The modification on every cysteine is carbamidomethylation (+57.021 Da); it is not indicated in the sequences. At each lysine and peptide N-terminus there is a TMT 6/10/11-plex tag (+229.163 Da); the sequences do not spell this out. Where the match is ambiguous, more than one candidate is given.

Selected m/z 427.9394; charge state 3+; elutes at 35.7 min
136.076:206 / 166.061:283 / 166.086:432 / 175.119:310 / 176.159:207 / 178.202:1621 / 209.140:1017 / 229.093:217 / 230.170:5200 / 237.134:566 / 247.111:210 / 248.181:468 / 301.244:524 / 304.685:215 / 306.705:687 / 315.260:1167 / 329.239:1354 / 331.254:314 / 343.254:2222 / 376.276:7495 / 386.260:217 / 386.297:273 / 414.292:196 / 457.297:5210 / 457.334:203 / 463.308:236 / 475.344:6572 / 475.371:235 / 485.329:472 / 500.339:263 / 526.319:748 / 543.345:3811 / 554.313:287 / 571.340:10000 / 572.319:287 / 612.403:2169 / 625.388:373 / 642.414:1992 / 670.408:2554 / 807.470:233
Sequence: INNVHVK (confidence 0.99)
PTMs: only the fixed ones
Monoisotopic mass: 1280.7971 Da
Mass error: -0.5 ppm
Explained intensity: 85%
Bond coverage: 6 of 6
Source protein: FAD-dependent oxidoreductase domain-containing protein 1 (Foxred1, Q3TQB2)
Measured neutral mass: 1280.796 Da
Annotated peaks:
- 571.340: b3
- 376.276: y1
- 475.344: y2
- 457.297: b2
- 230.170: intact tag
- 543.345: a3
- 670.408: b4
- 343.254: b1
- 612.403: y3
- 642.414: a4
- 315.260: a1
- 209.140: internal VH-28
- 306.705: y3^2
- 237.134: internal VH
- 554.313: b3-17
- 807.470: b5
- 229.093: internal NN
- 457.334: y2-18

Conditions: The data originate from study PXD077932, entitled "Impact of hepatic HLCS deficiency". Sample source (organism): Mus musculus. Recorded for this sample: run type: fraction series; material: liver; genotype: Hlcs floxed; time: 24 h fasted; tmt mix: eGFP-injected control and iCre-injected Hlcs liver knockout; fraction: 9. Digestion was done with trypsin. Instrument used: Orbitrap Fusion Lumos. Fragmentation used: HCD.